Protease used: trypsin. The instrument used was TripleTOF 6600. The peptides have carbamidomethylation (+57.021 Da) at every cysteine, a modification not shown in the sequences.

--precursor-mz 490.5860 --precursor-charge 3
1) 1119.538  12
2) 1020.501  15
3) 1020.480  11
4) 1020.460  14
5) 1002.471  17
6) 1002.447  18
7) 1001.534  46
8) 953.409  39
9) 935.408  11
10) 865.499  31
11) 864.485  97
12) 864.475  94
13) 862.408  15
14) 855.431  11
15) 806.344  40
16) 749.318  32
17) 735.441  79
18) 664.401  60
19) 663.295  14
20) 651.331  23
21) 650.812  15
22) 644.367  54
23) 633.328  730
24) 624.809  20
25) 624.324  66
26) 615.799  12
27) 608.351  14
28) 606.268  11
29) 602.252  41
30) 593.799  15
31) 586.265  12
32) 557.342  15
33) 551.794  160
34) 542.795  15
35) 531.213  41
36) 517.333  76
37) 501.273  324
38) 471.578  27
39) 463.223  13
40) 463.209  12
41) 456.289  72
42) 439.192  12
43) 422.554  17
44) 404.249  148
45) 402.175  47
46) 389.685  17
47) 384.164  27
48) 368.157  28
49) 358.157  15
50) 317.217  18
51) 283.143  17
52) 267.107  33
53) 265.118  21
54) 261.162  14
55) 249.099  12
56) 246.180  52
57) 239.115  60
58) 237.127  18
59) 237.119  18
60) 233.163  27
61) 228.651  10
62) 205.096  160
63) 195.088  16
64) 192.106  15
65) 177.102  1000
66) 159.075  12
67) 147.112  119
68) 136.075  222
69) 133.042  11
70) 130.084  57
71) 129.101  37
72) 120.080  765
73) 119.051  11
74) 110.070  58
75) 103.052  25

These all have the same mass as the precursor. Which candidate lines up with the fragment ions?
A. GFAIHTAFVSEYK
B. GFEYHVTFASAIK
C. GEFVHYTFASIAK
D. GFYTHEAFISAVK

D, that is, GFYTHEAFISAVK. b and y ions matched to peaks: 3 for A, 3 for B, 1 for C and 17 for D.

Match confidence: very high, 99%
Peak labels: 147.112 [y1] | 246.180 [y2] | 317.217 [y3] | 404.249 [y4] | 517.333 [y5] | 664.401 [y6] | 735.441 [y7] | 864.485 [y8] | 1001.534 [y9] | 501.273 [y9^2+] | 551.794 [y10^2+] | 633.328 [y11^2+] | 422.554 [y11^3+] | 471.578 [y12^3+] | 205.096 [b2] | 368.157 [b3] | 606.268 [b5] | 806.344 [b7] | 953.409 [b8] | 129.101 [y1-H2O] | 130.084 [y1-NH3] | 542.795 [y10-H2O^2+] | 624.324 [y11-H2O^2+] | 624.809 [y11-NH3^2+] | 935.408 [b8-H2O] | 177.102 [a2] | 159.075 [internal SA] | 233.163 [internal FI-CO] | 237.119 [internal YT-CO] | 239.115 [internal TH] | 249.099 [internal HE-H2O] | 261.162 [internal FI] | 265.118 [internal YT] | 267.107 [internal HE] | 384.164 [internal YTH-H2O] | 402.175 [internal YTH] | 439.192 [internal THEA] | 531.213 [internal YTHE] | 110.070 [imm. H] | 120.080 [imm. F] | 136.075 [imm. Y] | 865.499 [y8 13C]